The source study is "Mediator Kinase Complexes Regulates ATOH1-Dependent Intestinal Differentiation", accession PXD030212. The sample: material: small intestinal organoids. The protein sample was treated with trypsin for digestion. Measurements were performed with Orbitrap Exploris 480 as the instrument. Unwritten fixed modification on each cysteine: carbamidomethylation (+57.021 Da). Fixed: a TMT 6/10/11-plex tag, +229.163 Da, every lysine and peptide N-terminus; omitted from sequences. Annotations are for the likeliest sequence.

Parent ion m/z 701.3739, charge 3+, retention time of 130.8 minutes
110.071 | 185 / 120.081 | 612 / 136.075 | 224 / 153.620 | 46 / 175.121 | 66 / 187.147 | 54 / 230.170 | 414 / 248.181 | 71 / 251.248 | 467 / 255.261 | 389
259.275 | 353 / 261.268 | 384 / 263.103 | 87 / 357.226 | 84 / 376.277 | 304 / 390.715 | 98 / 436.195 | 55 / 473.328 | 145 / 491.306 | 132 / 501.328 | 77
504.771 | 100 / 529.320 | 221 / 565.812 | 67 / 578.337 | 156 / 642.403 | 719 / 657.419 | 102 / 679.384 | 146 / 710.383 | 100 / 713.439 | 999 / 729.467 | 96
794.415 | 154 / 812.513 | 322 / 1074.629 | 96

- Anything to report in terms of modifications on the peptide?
  Yes, the peptide bears deamidation on Q1.

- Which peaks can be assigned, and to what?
  713.439 b5, 642.403 b4, 120.081 F immonium, 230.170 cleaved tag, 812.513 b6, 376.277 y1, 136.075 Y immonium, 529.320 b3, 578.337 y3, 794.415 y5, 679.384 y4, 491.306 y2, 263.103 internal FD, 501.328 a3

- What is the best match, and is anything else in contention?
  Q(+0.98)GLLAVFDAYDTSDK [98%]

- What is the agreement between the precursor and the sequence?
  Compared with the calculated m/z (701.3734), the error amounts to +0.7 ppm.

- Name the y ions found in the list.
  y1, y2, y3, y4 and y5.

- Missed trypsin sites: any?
  None.

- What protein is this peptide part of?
  Laminin subunit alpha-1 (Lama1, P19137), residues 2405 to 2419.